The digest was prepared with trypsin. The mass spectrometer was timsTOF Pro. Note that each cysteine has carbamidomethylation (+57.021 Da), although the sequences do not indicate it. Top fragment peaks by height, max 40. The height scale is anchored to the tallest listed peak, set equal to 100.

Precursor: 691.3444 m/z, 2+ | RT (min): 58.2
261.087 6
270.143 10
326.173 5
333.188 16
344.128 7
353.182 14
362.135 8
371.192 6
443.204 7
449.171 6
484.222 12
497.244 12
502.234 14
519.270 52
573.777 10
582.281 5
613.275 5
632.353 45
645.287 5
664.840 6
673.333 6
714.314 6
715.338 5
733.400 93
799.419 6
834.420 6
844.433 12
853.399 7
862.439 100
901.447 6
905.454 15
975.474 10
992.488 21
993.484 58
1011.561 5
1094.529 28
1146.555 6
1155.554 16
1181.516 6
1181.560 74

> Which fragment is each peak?
y3 = 333.188, y4 = 519.270, y5 = 632.353, y6 = 733.400, y7 = 862.439, y8 = 993.484, y8(2+) = 497.244, y9 = 1094.529, y10 = 1181.560, y7-18 = 844.433, y8-18 = 975.474, y10-18(2+) = 582.281, b3-18 = 270.143, b4-18 = 371.192, b5-18 = 502.234, internal-TME-18 = 344.128, internal-TME = 362.135, internal-STME = 449.171

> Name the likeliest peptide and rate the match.
SISTMETLWSAR
Match probability: 0.99
Looks chimeric with: VEYSAEQWLMK [z=2] - y6 = 834.420, y7 = 905.454, y8 = 992.488, y9 = 1155.554